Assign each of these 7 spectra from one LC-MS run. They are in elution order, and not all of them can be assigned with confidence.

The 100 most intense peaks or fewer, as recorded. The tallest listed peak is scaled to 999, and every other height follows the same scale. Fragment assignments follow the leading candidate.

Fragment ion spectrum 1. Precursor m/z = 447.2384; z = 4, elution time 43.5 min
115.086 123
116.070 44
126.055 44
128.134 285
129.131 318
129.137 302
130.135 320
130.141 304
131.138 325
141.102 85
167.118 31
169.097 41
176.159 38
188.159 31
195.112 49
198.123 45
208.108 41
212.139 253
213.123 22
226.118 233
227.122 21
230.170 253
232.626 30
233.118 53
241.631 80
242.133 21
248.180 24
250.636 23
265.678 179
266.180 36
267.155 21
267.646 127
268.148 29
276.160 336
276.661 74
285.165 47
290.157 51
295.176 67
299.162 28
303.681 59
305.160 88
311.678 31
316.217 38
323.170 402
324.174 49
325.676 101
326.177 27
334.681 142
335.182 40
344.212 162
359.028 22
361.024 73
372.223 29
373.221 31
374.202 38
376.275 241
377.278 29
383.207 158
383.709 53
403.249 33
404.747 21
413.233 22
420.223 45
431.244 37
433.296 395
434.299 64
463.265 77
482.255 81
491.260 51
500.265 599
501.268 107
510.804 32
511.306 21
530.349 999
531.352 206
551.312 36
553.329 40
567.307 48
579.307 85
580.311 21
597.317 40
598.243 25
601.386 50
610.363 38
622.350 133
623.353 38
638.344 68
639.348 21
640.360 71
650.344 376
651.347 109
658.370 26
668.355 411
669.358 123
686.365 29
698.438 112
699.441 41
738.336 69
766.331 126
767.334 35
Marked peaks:
y1 376.275
y2 433.296
y3 530.349
y3^2+ 265.678
y4 601.386
y5 698.438
y8^2+ 510.804
b1 344.212
b2 431.244
b3 598.243
b5 766.331
b2-H2O 413.233
b3-H3PO4 500.265
b4-H3PO4 597.317
b5-H3PO4 668.355
a1 316.217
a2 403.249
a5 738.336
internal PA-CO 141.102
internal PP-CO 167.118
internal PA 169.097
internal PP 195.112
internal PQ-CO 198.123
internal PQ 226.118
internal PPQ 323.170
internal PPQP 420.223
internal PAPPQ 491.260
intact tag 230.170
reporter 128.134
reporter 129.131
reporter 129.137
reporter 130.135
reporter 130.141
reporter 131.138
internal PQ isotope 227.122
y3^2+ isotope 266.180
internal PPQ isotope 324.174
y1 isotope 377.278
y2 isotope 434.299
b3-H3PO4 isotope 501.268
y8^2+ isotope 511.306
y3 isotope 531.352
b5-H3PO4 isotope 669.358
y5 isotope 699.441
b5 isotope 767.334
First choice: (tmt)-NSS(ph)PAPPQPAPGK(tmt)
Assignment confidence: probable, 95%
Calculated mass: 1784.9228 Da; Bond coverage: 9 of 12

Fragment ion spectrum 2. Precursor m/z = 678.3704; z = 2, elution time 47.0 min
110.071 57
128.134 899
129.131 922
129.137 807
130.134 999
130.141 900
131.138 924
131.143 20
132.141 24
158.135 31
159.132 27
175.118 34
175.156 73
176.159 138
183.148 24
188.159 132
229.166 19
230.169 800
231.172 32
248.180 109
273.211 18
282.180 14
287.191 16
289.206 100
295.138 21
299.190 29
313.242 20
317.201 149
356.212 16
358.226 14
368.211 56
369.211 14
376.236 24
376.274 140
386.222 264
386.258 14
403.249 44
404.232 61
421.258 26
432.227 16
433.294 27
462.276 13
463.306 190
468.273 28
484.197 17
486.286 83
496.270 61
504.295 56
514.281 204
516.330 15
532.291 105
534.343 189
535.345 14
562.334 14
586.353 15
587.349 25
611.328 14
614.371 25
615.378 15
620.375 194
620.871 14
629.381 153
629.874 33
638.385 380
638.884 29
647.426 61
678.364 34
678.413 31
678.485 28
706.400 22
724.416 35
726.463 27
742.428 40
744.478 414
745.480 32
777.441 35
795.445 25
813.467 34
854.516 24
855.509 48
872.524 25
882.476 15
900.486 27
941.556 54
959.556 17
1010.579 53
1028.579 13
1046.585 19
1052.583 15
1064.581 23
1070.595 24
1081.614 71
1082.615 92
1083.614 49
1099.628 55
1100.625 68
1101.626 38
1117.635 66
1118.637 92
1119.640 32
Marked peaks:
y1 376.274
y2 463.306
y3 534.343
y4 647.426
y5 744.478
b1 317.201
b2 484.197
y3-H2O 516.330
y5-H2O 726.463
y6-NH3 855.509
y7-H3PO4 941.556
b2-H3PO4 386.222
b3-H3PO4 514.281
b4-H3PO4 611.328
b5-H3PO4 724.416
b6-H3PO4 795.445
b7-H3PO4 882.476
a1 289.206
p-H3PO4^2+ 629.381
p^2+ 678.364
internal PLA 282.180
internal PLAS 369.211
intact tag 230.169
reporter 128.134
reporter 129.131
reporter 129.137
reporter 130.134
reporter 130.141
reporter 131.138
reporter 131.143
reporter isotope 132.141
intact tag isotope 231.172
y3 isotope 535.345
y5 isotope 745.480
First choice: (tmt)-SS(ph)QPLASK(tmt)
Assignment confidence: confident, 98%
Calculated mass: 1354.7263 Da; Bond coverage: 7 of 7

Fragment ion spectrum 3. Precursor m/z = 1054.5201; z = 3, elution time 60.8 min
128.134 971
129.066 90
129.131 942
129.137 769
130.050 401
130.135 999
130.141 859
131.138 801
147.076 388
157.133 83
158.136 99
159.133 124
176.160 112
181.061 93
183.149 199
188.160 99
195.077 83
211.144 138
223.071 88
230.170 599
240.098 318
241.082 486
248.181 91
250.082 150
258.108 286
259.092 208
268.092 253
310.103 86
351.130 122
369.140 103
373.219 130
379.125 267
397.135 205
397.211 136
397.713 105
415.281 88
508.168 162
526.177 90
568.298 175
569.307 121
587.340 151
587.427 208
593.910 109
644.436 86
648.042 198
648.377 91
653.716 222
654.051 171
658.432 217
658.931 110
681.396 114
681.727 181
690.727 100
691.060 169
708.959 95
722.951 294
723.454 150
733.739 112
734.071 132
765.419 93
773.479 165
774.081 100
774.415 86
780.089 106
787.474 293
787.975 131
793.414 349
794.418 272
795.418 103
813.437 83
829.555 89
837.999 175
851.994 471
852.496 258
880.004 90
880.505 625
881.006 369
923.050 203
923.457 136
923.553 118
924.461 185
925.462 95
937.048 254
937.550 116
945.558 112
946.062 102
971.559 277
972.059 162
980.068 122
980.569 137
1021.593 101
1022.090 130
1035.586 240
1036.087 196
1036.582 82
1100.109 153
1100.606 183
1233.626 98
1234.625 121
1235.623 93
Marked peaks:
y3 373.219
b4 568.298
b6 793.414
b6^2+ 397.211
y9-H3PO4 923.457
y12-H3PO4 1233.626
a6 765.419
intact tag 230.170
reporter 128.134
reporter 129.131
reporter 129.137
reporter 130.135
reporter 130.141
reporter 131.138
b6^2+ isotope 397.713
b6 isotope 794.418
b6 2nd isotope 795.418
y12-H3PO4 isotope 1234.625
y12-H3PO4 2nd isotope 1235.623
First choice: (tmt)-HGGSPQPLATTPLSQEPVNPPSEAS(ph)PTR
Assignment confidence: probable, 85%
Calculated mass: 3160.5393 Da; Bond coverage: 3 of 27

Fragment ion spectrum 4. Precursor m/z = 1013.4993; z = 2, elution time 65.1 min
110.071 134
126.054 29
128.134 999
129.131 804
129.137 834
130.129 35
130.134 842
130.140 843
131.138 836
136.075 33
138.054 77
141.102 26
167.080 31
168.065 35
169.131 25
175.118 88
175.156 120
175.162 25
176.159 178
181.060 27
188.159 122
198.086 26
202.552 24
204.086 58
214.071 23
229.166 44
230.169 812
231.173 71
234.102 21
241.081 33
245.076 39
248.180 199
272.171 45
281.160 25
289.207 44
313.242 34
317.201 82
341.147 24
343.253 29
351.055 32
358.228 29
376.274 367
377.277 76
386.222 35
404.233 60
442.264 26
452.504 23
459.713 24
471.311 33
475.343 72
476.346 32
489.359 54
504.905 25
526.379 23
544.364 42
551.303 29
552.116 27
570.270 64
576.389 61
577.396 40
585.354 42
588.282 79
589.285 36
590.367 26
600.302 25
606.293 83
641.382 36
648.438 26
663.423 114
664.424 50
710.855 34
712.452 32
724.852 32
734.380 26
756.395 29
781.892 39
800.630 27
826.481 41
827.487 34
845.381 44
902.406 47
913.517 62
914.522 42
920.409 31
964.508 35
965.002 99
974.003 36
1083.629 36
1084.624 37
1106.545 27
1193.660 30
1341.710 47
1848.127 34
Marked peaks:
y1 376.274
y2 489.359
y3 576.389
y4 663.423
y5 826.481
y6 913.517
y8 1083.629
b1 317.201
b2 404.233
y9-H2O 1193.660
b2-H2O 386.222
b4-H3PO4 588.282
b6-H3PO4 845.381
b7-H3PO4 902.406
a1 289.207
p-H3PO4^2+ 964.508
Y immonium 136.075
intact tag 230.169
reporter 128.134
reporter 129.131
reporter 129.137
reporter 130.129
reporter 130.134
reporter 130.140
reporter 131.138
intact tag isotope 231.173
y1 isotope 377.277
y3 isotope 577.396
b4-H3PO4 isotope 589.285
y4 isotope 664.424
y5 isotope 827.487
y6 isotope 914.522
y8 isotope 1084.624
First choice: (tmt)-SSS(ph)DEQGLSYSSLK(tmt)
Assignment confidence: likely, 80%

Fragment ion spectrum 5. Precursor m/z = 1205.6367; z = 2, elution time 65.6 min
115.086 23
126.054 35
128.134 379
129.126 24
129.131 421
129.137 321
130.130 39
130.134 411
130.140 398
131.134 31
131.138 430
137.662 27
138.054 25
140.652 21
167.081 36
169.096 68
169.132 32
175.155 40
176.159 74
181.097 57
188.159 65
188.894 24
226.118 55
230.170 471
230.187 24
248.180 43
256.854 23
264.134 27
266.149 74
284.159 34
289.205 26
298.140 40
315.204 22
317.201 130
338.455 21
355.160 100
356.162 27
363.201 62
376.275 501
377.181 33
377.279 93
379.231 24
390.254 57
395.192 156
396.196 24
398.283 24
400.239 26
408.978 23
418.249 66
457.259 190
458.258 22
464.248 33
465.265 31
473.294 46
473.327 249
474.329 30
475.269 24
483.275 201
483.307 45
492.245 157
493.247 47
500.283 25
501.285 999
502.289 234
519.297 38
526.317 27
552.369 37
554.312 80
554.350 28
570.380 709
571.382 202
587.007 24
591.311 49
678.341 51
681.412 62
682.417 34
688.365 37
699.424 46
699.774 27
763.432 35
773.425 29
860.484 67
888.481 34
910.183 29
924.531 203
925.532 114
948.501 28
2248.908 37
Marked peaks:
y1 376.275
y2 473.327
y3 570.380
y4 699.424
y6 924.531
b1 317.201
b2 418.249
b3 519.297
y3-H2O 552.369
y4-H2O 681.412
b2-H2O 400.239
b3-H2O 501.285
a1 289.205
a2 390.254
internal PA 169.096
internal PQ 226.118
internal PPA 266.149
internal PAE 298.140
internal PQE 355.160
internal PPPA 363.201
internal PPAE 395.192
internal PPPAE 492.245
internal PPAEPV 591.311
intact tag 230.170
reporter 128.134
reporter 129.126
reporter 129.131
reporter 129.137
reporter 130.130
reporter 130.134
reporter 130.140
reporter 131.134
reporter 131.138
internal PQE isotope 356.162
y1 isotope 377.279
internal PPAE isotope 396.196
y2 isotope 474.329
internal PPPAE isotope 493.247
b3-H2O isotope 502.289
y3 isotope 571.382
y4-H2O isotope 682.417
y6 isotope 925.532
First choice: (tmt)-STTPPPAEPVS(ph)LPQEPPK(tmt)
Assignment confidence: probable, 85%
Calculated mass: 2409.2598 Da; Bond coverage: 8 of 17

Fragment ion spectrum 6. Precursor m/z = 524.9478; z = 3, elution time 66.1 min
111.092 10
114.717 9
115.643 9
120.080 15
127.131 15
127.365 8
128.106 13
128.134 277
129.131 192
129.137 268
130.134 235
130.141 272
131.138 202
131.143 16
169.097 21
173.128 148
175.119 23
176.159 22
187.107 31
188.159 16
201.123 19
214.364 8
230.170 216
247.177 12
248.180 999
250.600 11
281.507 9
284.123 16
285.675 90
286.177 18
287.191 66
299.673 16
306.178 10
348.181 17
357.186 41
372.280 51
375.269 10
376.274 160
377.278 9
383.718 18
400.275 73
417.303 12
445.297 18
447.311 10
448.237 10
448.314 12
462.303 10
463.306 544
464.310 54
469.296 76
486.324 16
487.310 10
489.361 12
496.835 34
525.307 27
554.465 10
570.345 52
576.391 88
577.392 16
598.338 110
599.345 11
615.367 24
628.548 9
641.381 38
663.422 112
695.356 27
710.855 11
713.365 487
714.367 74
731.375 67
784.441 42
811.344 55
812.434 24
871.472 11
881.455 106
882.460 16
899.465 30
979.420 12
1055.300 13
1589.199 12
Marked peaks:
y1 376.274
y2 463.306
y3 576.391
y4 663.422
b1 287.191
b2 400.275
b5 811.344
y2-H2O 445.297
b3-H3PO4 469.296
b4-H3PO4 598.338
b5-H3PO4 713.365
b6-H3PO4 812.434
b7-H3PO4 899.465
a2 372.280
internal VS-H2O 169.097
internal SI-CO 173.128
internal VS 187.107
internal SI 201.123
intact tag 230.170
reporter 127.131
reporter 128.134
reporter 129.131
reporter 129.137
reporter 130.134
reporter 130.141
reporter 131.138
reporter 131.143
y1 isotope 377.278
y2 isotope 464.310
y3 isotope 577.392
b4-H3PO4 isotope 599.345
b5-H3PO4 isotope 714.367
First choice: (tmt)-GLS(ph)EDVSISK(tmt)
Assignment confidence: confident, 99%
Calculated mass: 1571.8213 Da; Bond coverage: 7 of 9

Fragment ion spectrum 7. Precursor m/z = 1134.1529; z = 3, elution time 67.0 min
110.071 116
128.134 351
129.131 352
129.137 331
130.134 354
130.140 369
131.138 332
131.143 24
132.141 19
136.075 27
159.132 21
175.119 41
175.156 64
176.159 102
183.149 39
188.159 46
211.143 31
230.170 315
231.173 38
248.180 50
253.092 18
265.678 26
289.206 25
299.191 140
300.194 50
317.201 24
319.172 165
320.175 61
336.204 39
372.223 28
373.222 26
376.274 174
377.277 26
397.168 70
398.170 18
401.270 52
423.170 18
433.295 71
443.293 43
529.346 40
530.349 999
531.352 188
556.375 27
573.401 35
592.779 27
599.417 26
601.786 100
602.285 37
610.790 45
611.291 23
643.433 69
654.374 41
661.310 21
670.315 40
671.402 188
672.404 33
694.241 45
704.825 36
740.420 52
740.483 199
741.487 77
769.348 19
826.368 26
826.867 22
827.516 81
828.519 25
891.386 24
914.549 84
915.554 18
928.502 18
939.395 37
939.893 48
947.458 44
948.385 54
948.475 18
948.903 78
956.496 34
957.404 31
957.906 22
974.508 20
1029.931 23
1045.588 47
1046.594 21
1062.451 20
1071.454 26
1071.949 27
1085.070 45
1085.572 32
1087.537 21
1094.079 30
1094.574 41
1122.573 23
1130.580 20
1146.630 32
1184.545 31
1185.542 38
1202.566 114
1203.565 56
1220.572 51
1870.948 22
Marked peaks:
y1 376.274
y2 433.295
y3 530.349
y3^2+ 265.678
y4 643.433
y5 740.483
y6 827.516
y7 914.549
y8 1045.588
y9 1146.630
b2 443.293
b3 556.375
b4 671.402
b4^2+ 336.204
b7 974.508
b9 1220.572
b9^2+ 610.790
b4-NH3 654.374
b5-H2O 740.420
b7-H2O 956.496
b8-H2O 1087.537
b9-H2O 1202.566
b9-H2O^2+ 601.786
b10-H2O^2+ 670.315
b15-H3PO4^2+ 957.404
internal PL-CO 183.149
internal PL 211.143
internal DH 253.092
H immonium 110.071
Y immonium 136.075
intact tag 230.170
reporter 128.134
reporter 129.131
reporter 129.137
reporter 130.134
reporter 130.140
reporter 131.138
reporter 131.143
reporter isotope 132.141
intact tag isotope 231.173
y1 isotope 377.277
y3 isotope 531.352
b9-H2O^2+ isotope 602.285
b9^2+ isotope 611.291
b4 isotope 672.404
y5 isotope 741.487
y6 isotope 828.519
y7 isotope 915.554
b15-H3PO4^2+ isotope 957.906
y8 isotope 1046.594
b9-H2O isotope 1203.565
First choice: (tmt)-GRLDSSEMDHS(ph)ENEDY(ph)TMSSPLPGK(tmt)
Assignment confidence: likely, 70%
Runners-up: (tmt)-GRLDS(ph)SEMDHS(ph)ENEDYTMSSPLPGK(tmt) [unlikely, 5%]; (tmt)-GRLDSSEMDHS(ph)ENEDYT(ph)MSSPLPGK(tmt) [unlikely, 5%]
The doubt is over which residue is modified.

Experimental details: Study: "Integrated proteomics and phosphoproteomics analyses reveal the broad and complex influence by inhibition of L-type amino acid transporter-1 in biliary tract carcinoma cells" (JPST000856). Organism: Homo sapiens. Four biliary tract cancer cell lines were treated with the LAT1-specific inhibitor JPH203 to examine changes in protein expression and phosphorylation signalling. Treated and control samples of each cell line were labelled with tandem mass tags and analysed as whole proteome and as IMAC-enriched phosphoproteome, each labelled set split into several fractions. Conditions of this sample: strain: KKU-213; material: biliary tract cancer cells; extract: IMAC phosphopeptide enrichment. Digested with trypsin. Acquisition instrument: Q Exactive.